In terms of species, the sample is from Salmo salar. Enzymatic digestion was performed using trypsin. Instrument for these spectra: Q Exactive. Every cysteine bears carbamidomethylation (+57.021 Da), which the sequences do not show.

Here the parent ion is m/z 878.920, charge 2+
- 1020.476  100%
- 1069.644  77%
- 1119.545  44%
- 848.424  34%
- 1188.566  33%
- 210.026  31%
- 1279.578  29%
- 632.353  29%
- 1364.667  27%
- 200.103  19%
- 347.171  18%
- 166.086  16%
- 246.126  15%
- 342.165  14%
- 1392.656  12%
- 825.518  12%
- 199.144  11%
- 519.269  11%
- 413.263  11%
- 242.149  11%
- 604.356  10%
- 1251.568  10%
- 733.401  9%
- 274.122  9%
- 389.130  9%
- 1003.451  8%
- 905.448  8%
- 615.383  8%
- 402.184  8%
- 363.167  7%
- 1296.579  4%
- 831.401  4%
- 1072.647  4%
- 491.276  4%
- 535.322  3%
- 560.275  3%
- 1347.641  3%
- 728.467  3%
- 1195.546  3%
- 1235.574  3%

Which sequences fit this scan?
RAQYITDGDVCIQAF (near certain, 99%)

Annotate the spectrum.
[(166.086, "y1"), (200.103, "int. AQ"), (242.149, "int. IQ"), (246.126, "int. CI-CO"), (274.122, "int. CI"), (347.171, "y3-H2O"), (363.167, "int. AQY"), (389.130, "int. TDGD"), (402.184, "int. CIQ"), (491.276, "a4"), (519.269, "b4"), (560.275, "b10++"), (604.356, "a5"), (632.353, "b5"), (733.401, "b6"), (831.401, "b7-NH3"), (848.424, "b7"), (905.448, "b8"), (1003.451, "b9-NH3"), (1020.476, "b9"), (1119.545, "b10"), (1279.578, "b11"), (1364.667, "a12"), (1392.656, "b12")]